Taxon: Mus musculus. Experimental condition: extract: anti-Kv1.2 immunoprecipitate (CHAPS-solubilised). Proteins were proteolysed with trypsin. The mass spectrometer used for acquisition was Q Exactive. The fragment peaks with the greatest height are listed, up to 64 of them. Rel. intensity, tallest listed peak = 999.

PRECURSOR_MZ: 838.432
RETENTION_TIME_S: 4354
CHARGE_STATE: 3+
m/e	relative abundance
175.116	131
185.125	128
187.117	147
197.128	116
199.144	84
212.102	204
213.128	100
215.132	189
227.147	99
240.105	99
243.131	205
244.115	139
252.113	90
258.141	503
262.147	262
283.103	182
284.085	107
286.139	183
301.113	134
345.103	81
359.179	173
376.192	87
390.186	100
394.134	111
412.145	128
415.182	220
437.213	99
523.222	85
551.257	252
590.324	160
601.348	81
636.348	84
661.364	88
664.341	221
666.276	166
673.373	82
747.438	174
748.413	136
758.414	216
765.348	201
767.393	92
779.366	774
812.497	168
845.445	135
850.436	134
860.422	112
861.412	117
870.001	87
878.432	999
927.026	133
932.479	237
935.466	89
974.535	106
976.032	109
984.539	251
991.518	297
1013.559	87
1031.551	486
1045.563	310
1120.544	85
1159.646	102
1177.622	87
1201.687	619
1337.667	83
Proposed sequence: D(cam)LELFSNPFSFKPEYAPISVR, 0.20 or (cam)-DLELFSNPFSFKPEYAPISVR, 0.15
The fragments leave the site open.
Observed mass: 2512.274 Da
Explained peaks for the first candidate: [(258.141, "a(2)"), (286.139, "b(2)"), (415.182, "b(3)"), (1031.551, "y(9)"), (1159.646, "y(10)")]